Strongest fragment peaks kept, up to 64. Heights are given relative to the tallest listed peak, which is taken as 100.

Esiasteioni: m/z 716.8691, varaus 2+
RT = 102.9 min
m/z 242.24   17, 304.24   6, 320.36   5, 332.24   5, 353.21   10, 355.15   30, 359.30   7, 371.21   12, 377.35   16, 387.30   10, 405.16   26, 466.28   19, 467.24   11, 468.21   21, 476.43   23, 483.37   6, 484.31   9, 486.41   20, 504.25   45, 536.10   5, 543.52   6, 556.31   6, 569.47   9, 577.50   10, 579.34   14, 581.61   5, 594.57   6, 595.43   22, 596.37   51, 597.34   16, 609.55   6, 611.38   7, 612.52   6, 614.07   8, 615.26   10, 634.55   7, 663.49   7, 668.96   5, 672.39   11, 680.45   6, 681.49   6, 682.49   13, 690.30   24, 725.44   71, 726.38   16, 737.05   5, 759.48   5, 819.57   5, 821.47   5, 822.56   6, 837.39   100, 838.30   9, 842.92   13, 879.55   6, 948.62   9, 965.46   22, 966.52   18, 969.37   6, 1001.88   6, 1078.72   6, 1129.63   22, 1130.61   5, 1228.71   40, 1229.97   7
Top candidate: IQLLQEPGSYVGE, 0.99
Modified residues: none
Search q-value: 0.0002
From protein: 26S proteasome regulatory subunit 8 homolog (let1, P41836)
Species: Schizosaccharomyces pombe
Measured neutral mass: 1431.724 Da
Fragment ions: 242.24 b2; 304.24 y3; 355.15 b3; 467.24 y4; 468.21 b4; 579.34 b5-NH3; 596.37 b5; 597.34 b5 isotope; 611.38 y6; 690.30 y7-H2O; 725.44 b6; 726.38 b6 isotope; 822.56 b7; 837.39 y8; 838.30 y8 isotope; 879.55 b8; 948.62 b9-H2O; 965.46 y9; 1129.63 b10; 1130.61 b10 isotope; 1228.71 b11

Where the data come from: The material is from Schizosaccharomyces pombe OY26. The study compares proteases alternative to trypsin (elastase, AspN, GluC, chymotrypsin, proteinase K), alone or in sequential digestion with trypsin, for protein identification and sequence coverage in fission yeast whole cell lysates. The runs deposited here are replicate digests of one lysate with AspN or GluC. Recorded for this sample: strain: oy26; material: whole cell lysate; extract: in-gel digest with GluC. The digestion used Glu-C. Acquisition: CID on LTQ Orbitrap Elite. The fragment scans are low resolution (about ±0.5 m/z).